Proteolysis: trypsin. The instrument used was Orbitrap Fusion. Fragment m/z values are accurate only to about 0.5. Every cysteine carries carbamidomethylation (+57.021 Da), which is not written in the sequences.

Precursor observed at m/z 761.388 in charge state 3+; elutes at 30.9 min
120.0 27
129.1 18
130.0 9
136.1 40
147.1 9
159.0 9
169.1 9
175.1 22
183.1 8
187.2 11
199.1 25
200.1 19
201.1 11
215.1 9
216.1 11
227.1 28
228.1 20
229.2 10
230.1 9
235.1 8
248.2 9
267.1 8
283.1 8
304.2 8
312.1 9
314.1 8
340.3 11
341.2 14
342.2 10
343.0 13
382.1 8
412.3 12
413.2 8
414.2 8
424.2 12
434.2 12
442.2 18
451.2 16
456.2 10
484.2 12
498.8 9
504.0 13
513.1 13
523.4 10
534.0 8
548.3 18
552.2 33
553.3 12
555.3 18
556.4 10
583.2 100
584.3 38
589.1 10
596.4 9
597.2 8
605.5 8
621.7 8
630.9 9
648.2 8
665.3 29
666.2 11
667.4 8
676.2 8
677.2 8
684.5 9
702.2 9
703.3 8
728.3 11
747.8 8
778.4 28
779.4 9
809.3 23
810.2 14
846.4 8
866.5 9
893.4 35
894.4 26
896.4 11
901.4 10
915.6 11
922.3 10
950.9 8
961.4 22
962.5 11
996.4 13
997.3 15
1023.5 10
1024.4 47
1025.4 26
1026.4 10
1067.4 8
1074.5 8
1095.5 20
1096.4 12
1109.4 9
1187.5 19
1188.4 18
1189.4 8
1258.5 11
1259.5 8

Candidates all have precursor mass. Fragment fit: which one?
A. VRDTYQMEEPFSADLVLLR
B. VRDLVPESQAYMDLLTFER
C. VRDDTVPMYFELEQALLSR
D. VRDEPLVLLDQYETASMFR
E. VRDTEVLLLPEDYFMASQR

Answer: B, VRDLVPESQAYMDLLTFER.

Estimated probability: 99%
Explained peaks:
175.1  y1 +R
304.2  y2 +E
451.2  y3 +F
552.2  y4 +T
665.3  y5 +L
778.4  y6 +L
893.4  y7 +D
1187.5  y9 +YM
484.2  b4
583.2  b5 +V
896.4  b8 +PES
1095.5  b10 +QA
548.3  b10^2
648.2  y5-17
456.2  a4
555.3  a5
513.1  b9^2 or y8^2
809.3  b7 or b14^2
1024.4  y8 or b9
1258.5  y10 or b11
120.0  F immonium
136.1  Y immonium
553.3  y4 iso1
584.3  b5 iso1
666.2  y5 iso1
779.4  y6 iso1
1096.4  b10 iso1
1188.4  y9 iso1